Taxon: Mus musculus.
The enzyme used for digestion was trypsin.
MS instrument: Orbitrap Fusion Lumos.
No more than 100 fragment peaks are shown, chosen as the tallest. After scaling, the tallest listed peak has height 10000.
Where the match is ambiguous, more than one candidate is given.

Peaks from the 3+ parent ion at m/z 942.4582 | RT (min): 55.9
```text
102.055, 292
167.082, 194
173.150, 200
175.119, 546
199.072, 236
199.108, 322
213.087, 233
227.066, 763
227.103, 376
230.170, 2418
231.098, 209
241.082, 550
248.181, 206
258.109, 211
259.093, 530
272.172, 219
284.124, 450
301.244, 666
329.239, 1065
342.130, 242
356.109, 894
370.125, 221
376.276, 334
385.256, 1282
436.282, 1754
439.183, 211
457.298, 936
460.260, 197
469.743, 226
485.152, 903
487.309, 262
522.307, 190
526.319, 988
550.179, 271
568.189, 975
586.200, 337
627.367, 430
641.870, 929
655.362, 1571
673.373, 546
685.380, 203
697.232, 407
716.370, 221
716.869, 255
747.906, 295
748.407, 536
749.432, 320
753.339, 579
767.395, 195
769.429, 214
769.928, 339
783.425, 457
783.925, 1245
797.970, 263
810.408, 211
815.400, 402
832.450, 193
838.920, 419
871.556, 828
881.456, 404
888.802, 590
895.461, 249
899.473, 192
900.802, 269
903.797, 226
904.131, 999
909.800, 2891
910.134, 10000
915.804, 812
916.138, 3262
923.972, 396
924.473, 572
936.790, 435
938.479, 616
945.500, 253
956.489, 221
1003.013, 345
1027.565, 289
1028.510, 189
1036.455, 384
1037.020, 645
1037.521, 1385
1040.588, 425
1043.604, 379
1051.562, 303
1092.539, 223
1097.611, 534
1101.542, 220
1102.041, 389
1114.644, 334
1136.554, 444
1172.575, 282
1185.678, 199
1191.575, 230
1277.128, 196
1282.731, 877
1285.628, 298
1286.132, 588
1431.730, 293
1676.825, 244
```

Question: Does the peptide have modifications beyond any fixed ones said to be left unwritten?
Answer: Yes. Modification entry: a TMT 6/10/11-plex tag on the N-terminus, phosphorylation on S3, methylthio (MMTS) blocking on C12 and a TMT 6/10/11-plex tag on K18.

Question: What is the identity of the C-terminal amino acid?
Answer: R (arginine).

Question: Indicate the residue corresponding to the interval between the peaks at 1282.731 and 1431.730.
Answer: Observed difference: 148.999. Matching residue: cysteine (C) with methylthio (MMTS) blocking. Residue mass: 148.997.

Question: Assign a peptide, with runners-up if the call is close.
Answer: (tmt)-VQS(ph)EPEGLGSTC(mmts)PAAGDK(tmt)EPLR [0.99]

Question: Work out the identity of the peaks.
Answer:
| m/z | ion |
|---|---|
| 175.119 | y(1) |
| 385.256 | y(3) |
| 871.556 | y(5) |
| 436.282 | y(5)^2 |
| 1043.604 | y(7) |
| 522.307 | y(7)^2 |
| 1114.644 | y(8) |
| 1185.678 | y(9) |
| 1282.731 | y(10) |
| 641.870 | y(10)^2 |
| 1431.730 | y(11) |
| 716.370 | y(11)^2 |
| 810.408 | y(13)^2 |
| 1676.825 | y(14) |
| 838.920 | y(14)^2 |
| 895.461 | y(15)^2 |
| 923.972 | y(16)^2 |
| 1037.020 | y(18)^2 |
| 1101.542 | y(19)^2 |
| 329.239 | b(1) |
| 457.298 | b(2) |
| 753.339 | b(4) |
| 1036.455 | b(7) |
| 1097.611 | y(8)-NH3 |
| 1028.510 | y(18)-NH3^2 |
| 1092.539 | y(19)-H2O^2 |
| 526.319 | b(3)-H3PO4 |
| 655.362 | b(4)-H3PO4 |
| 881.456 | b(6)-H3PO4 |
| 938.479 | b(7)-H3PO4 |
| 1051.562 | b(8)-H3PO4 |
| 301.244 | a(1) |
| 909.800 | prec-H3PO4^3 |
| 936.790 | prec-NH3^3 |
| 284.124 | int PEG |
| 102.055 | E immonium |
| 230.170 | intact tag |
| 716.869 | y(11)^2 iso1 |
| 924.473 | y(16)^2 iso1 |
| 1037.521 | y(18)^2 iso1 |
| 1102.041 | y(19)^2 iso1 |

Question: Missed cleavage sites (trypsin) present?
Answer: After K18; 1 in total.

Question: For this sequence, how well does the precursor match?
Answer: Referenced to the computed m/z of 942.4587, the error is -0.5 ppm.

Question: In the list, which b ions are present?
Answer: b1, b2, b4 and b7.

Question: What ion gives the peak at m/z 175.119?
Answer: m/z 175.119 is due to y(1), that is, the last residue (R), charge 1+.